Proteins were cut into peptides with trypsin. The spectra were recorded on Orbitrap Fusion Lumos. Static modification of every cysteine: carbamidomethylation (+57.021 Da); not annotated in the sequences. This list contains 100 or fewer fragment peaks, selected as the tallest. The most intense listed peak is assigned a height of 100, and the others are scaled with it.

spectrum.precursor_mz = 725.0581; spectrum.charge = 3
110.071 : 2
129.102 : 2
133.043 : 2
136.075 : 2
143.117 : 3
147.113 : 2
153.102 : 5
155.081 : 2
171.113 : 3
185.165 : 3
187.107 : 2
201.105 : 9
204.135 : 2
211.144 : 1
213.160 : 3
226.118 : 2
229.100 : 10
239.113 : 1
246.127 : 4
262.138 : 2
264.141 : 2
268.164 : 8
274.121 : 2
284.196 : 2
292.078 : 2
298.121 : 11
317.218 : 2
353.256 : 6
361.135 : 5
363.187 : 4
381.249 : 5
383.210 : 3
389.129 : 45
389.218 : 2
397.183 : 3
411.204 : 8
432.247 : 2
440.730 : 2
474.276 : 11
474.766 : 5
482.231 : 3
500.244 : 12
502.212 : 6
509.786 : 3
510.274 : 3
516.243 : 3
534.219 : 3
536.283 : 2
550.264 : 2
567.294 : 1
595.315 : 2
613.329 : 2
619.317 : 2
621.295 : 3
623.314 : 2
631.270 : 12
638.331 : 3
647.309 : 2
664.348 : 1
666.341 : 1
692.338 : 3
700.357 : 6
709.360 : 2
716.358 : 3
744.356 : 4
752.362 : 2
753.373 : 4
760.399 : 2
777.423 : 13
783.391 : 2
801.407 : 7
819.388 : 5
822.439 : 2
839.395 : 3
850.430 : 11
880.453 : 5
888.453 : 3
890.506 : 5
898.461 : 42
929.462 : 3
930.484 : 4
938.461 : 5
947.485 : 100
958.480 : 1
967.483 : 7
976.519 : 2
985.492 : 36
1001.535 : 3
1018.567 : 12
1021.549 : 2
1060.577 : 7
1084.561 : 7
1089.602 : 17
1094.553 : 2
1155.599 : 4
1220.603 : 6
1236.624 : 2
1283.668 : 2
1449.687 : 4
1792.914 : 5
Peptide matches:
- LPGIPQGNLGAAVSPTSIHTDK - very strong
Modified residues: none
Share of listed intensity explained: 38%
Observed mass: 2172.152 Da
Fragment assignments: 110.07 Imm-H, 129.10 y1-H2O, 147.11 y1, 211.14 b2, 262.14 y2, 268.16 b3, 353.26 a4, 363.19 y3, 381.25 b4, 397.18 int(PQGN), 440.73 y8-H2O^2, 482.23 y4-H2O, 500.24 y4, 536.28 int(PTSIH), 595.32 y5-H2O, 613.33 y5, 700.36 y6, 760.40 b8-NH3, 777.42 b8, 783.39 y7-H2O, 801.41 y7, 880.45 y8-H2O, 888.45 y18-NH3^2, 890.51 b9, 898.46 y8, 967.48 y9-H2O, 985.49 y9, 1001.54 b11-NH3, 1018.57 b11, 1084.56 y10, 1089.60 b12, 1155.60 y11, 1792.91 y18